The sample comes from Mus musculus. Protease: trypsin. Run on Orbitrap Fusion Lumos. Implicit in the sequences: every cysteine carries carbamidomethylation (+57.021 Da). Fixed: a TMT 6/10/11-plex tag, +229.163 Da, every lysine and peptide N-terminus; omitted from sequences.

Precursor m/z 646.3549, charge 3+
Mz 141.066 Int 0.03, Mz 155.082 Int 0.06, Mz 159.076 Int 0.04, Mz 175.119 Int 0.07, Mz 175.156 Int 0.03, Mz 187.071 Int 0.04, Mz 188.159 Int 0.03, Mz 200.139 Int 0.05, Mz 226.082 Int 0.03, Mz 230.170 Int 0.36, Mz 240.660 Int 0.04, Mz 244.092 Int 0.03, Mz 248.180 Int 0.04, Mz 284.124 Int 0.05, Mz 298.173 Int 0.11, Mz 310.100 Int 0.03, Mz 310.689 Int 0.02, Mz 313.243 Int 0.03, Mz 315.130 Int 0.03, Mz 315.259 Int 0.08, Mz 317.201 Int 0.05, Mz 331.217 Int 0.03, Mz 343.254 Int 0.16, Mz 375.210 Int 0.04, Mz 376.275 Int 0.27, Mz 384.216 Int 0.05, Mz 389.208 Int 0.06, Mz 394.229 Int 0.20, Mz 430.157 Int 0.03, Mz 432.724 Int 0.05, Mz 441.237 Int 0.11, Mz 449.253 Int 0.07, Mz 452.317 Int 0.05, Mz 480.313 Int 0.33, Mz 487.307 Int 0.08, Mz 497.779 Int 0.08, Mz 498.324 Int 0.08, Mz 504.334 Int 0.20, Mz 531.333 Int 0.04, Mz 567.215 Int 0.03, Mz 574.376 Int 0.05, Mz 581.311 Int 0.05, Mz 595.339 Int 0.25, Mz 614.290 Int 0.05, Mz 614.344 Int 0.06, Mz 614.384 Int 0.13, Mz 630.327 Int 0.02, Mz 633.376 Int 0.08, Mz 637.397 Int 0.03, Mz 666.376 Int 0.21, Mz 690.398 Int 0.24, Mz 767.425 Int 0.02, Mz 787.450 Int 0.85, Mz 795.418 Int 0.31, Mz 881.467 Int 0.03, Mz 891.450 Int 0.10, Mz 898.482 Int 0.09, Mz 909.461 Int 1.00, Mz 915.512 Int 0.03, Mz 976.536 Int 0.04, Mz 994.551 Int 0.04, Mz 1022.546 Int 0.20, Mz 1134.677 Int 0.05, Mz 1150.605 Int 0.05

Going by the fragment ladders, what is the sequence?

The precursor m/z of 646.3549 at charge 3+ translates to a neutral mass of 1936.043 Da.

y series (read from the C-terminus; start 19.018, water plus a proton):
y1 376.275: +357.257 = K(+229.16)
y2 504.334: +128.059 = Q
y3 633.376: +129.042 = E
y4 690.398: +57.022 = G
y5 787.450: +97.052 = P
y6 915.512: +128.062 = Q
Subtracting the last y ion from MH+: 1021.54 = an open gap

With a proton (1.007) as the starting point, the b ladder from the N-terminus reads:
b1 343.254: +342.247 = L/I with the terminal +229.16
b2 480.313: +137.059 = H
b3 595.339: +115.026 = perhaps D
b4 666.376: +71.037 = A
b5 795.418: +129.042 = E
b6 909.461: +114.043 = N
b7 1022.546: +113.085 = L/I
b8 1150.605: +128.059 = Q

What the steps support is LH<115.026>AENLQPGEQK; they leave the rest open. Each L may be isoleucine.

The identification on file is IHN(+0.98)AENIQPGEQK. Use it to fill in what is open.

N(+0.98) accounts for the 115.026 gap (calc. 115.027).
Its calculated mass is 1936.042 Da, and the precursor gives 1936.043.

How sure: 99%
Peak labels:
| m/z | ion |
|---|---|
| 909.461 | b6 |
| 787.450 | y5 |
| 230.170 | cleaved tag |
| 480.313 | b2 |
| 795.418 | b5 |
| 376.275 | y1 |
| 595.339 | b3 |
| 690.398 | y4 |
| 666.376 | b4 |
| 504.334 | y2 |
| 394.229 | y5^2 |
| 1022.546 | b7 |
| 343.254 | b1 |
| 298.173 | b3^2 |
| 891.450 | b6-H2O |
| 898.482 | y6-NH3 |
| 315.259 | a1 |
| 633.376 | y3 |
| 487.307 | y2-NH3 |
| 449.253 | y6-H2O^2 |
| 155.082 | internal PG |
| 389.208 | b5-H2O^2 |
| 452.317 | a2 |
| 284.124 | internal PGE |
| 1150.605 | b8 |
| 159.076 | internal N(+0.98)A-CO |
| 240.660 | b2^2 |
| 187.071 | internal N(+0.98)A |
| 994.551 | a7 |
| 915.512 | y6 |
| 881.467 | a6 |
| 315.130 | internal AEN |
| 244.092 | internal EN |
| 226.082 | internal EN-H2O |
| 430.157 | internal N(+0.98)AEN |
| 767.425 | a5 |